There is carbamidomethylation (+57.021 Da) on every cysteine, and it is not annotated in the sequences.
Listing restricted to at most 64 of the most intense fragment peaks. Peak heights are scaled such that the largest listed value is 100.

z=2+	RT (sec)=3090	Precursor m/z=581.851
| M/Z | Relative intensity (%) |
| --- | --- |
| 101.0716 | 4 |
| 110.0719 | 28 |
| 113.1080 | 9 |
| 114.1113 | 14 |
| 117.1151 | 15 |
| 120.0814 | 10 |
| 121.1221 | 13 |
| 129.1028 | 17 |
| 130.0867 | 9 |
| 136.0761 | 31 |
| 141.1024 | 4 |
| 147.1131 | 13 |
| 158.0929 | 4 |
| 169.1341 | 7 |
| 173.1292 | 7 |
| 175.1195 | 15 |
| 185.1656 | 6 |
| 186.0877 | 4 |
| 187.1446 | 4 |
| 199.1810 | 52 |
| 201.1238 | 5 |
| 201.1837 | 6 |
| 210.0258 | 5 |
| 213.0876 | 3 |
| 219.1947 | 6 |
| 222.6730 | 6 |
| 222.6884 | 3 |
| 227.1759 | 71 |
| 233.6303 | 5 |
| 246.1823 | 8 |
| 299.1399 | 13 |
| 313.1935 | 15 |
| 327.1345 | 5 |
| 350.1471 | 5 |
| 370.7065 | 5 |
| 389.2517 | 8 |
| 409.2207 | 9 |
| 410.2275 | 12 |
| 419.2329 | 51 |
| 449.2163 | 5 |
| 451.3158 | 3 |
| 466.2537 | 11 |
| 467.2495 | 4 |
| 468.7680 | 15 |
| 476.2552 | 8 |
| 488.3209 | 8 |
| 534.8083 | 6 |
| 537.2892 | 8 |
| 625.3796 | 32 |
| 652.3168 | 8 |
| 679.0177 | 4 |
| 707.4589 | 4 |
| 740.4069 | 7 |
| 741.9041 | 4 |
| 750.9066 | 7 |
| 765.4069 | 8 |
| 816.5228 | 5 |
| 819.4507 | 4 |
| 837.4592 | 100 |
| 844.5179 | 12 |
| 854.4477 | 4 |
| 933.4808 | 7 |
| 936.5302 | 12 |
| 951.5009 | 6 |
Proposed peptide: LLVPDHVITR
Reliability: 0.99
Mods: none
Molecular formula: C53H91N15O14
Share of listed intensity explained: 57%
Explained peaks: 837.46 is y7 | 227.18 is b2 | 199.18 is a2 | 419.23 is y7++ | 625.38 is y5 | 110.07 is imm H | 468.77 is y8++ | 313.19 is y5++ | 175.12 is y1 | 936.53 is y8 | 410.23 is y7-H2O++ | 488.32 is y4 | 389.25 is y3 | 740.41 is y6 | 449.22 is VPDH internal | 350.15 is PDH internal | 370.71 is y6++ | 158.09 is y1-NH3 | 819.45 is y7-H2O | 213.09 is PD internal

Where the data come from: This sample is of Homo sapiens origin. The sample: material: kidney tissue; method: LC-MS/MS, Q Exactive HF. Fragmentation type: HCD.